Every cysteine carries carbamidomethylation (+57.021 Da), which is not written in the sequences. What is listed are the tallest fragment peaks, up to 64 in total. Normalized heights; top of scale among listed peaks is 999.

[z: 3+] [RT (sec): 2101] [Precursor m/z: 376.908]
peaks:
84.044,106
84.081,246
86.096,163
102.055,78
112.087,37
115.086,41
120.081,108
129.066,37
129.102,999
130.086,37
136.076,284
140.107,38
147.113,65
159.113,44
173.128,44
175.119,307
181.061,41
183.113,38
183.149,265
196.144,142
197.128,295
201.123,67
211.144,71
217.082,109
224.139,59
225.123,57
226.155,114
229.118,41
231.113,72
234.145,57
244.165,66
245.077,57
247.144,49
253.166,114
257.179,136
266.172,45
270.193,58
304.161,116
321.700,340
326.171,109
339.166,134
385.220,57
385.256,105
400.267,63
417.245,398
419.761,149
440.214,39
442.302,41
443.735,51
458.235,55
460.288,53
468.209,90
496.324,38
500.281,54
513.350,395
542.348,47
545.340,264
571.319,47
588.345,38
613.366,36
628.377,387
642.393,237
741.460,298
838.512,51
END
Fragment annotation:
84.044  immonium Q-NH3
84.081  immonium K-NH3
86.096  immonium L/I
112.087  immonium R-NH3
175.119  y1
442.302  b4
460.288  y3
571.319  y4-NH3
588.345  y4
Likeliest peptide: KSLLVQTK(prop)R, toss-up, 40%
Measured neutral mass: 1127.702 Da

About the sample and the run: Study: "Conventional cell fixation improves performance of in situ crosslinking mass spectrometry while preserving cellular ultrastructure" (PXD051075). Species in the dataset: Escherichia coli and Homo sapiens. Digestion was done with trypsin. The instrument in this experiment was Orbitrap Eclipse; ions were fragmented by HCD.